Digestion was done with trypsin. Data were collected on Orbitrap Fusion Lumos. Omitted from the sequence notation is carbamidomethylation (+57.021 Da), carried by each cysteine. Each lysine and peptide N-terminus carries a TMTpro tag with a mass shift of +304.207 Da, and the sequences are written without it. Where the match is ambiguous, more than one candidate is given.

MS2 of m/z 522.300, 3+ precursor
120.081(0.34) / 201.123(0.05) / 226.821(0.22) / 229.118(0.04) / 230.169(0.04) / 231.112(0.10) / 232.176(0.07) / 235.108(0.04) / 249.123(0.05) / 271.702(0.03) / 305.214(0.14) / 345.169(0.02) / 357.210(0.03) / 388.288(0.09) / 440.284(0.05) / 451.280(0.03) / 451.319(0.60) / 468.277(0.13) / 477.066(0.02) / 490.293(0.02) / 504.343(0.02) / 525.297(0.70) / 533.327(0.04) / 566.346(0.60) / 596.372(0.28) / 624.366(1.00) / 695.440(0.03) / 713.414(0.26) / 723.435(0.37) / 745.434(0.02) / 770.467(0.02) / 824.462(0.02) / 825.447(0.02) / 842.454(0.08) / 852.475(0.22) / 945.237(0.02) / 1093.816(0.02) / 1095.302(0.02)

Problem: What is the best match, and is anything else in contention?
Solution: YGVVEFDK
Probability: 99%

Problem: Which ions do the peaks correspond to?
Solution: 451.319 is y1, 566.346 is y2, 713.414 is y3, 357.210 is y3++, 842.454 is y4, 468.277 is b1, 525.297 is b2, 624.366 is b3, 723.435 is b4, 852.475 is b5, 440.284 is a1, 596.372 is a3, 695.440 is a4, 201.123 is internal-VE-CO, 229.118 is internal-VE, 120.081 is immonium F, 305.214 is tag ion

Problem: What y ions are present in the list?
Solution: y1, y2, y3 and y4.